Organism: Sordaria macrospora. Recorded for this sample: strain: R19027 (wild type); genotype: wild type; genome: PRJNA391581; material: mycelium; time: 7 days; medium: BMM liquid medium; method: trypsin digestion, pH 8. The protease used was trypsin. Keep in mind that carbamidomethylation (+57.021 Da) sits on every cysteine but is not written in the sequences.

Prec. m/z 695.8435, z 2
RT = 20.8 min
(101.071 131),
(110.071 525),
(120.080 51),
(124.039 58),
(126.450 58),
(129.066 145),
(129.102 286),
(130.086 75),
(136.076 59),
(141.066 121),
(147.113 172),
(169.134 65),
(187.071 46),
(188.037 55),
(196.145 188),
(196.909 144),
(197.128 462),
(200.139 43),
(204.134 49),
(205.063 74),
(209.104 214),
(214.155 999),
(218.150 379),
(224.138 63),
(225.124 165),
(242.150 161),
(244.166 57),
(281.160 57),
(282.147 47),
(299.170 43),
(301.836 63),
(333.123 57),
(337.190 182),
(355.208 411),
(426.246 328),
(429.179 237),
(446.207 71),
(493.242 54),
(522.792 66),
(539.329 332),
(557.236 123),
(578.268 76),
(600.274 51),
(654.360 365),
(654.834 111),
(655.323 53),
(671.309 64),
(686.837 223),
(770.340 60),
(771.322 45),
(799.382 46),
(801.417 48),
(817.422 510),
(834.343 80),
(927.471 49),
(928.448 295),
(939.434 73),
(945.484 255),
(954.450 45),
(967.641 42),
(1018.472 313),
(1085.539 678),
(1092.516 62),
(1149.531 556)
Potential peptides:
1) QIGM(ox)QYDLAHAK, 99%
Matched intensity: 77%
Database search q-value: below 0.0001
From protein: Calpain catalytic domain-containing protein (SMACR_04079, A0A8S8ZMG9)
Residues: 609-620
Measured neutral mass: 1389.672 Da
Residues the ladder does not order: Q1-I2
What each peak is:
a1: 101.071
H immonium: 110.071
y1-H2O: 129.102
y1-NH3: 130.086
Y immonium: 136.076
y1: 147.113
y2-H2O: 200.139
int. GM(ox): 205.063
int. AH: 209.104
a2: 214.155
y2: 218.150
b2-H2O: 224.138
b2-NH3: 225.124
b2: 242.150
b3-H2O: 281.160
b3-NH3: 282.147
b3: 299.170
int. GM(ox)Q: 333.123
y3: 355.208
y4: 426.246
b4-NH3: 429.179
b4: 446.207
y5: 539.329
b5-NH3: 557.236
b10-H2O(2+): 578.268
y6: 654.360
precursor-H2O(2+): 686.837
y7: 817.422
b7-H2O: 834.343
y8-H2O: 927.471
y8-NH3: 928.448
y8: 945.484
b9-H2O: 1018.472
y10-CH4SO: 1085.539
y9: 1092.516
y10: 1149.531